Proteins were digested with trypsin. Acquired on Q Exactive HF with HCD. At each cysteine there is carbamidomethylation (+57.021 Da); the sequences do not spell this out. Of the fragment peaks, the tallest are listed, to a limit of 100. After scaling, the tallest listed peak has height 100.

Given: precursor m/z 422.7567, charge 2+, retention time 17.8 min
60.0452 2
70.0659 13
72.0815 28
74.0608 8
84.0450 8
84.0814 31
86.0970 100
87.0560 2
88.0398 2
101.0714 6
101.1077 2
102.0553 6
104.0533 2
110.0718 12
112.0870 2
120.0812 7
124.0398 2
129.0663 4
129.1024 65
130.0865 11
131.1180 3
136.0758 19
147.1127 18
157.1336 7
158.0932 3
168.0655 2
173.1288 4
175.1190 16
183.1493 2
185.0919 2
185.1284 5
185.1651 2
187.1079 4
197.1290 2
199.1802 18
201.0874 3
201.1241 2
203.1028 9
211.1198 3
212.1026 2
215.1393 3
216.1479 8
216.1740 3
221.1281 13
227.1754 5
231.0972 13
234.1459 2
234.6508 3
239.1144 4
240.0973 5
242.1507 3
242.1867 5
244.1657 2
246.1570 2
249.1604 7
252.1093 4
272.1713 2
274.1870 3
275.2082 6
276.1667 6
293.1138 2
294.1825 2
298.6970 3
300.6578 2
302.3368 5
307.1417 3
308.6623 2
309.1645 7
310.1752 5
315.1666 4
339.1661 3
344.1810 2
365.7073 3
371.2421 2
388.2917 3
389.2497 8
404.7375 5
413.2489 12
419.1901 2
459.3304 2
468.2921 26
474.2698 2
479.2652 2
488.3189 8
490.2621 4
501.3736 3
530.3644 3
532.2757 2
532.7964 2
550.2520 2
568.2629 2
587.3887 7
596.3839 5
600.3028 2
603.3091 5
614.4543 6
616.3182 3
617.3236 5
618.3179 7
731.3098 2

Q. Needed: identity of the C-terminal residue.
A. R, arginine.

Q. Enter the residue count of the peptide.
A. It has 7 residues.

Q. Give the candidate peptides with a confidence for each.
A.
1. TFKPPVR, probability 99%

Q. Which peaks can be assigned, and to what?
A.
84.0814  immonium K-NH3
72.0815  immonium V
468.2921  y4
175.1190  y1
221.1281  a2
70.0659  immonium P
74.0608  a1
120.0812  immonium F
596.3839  y5
298.6970  y5^2
158.0932  y1-NH3
274.1870  y2
234.6508  y4^2
112.0870  immonium R-NH3
101.1077  immonium K
474.2698  b4
371.2421  y3

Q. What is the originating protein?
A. Uncharacterized protein (QR46_3618, A0A132NQK6), residues 381 to 387.

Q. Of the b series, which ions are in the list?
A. b4.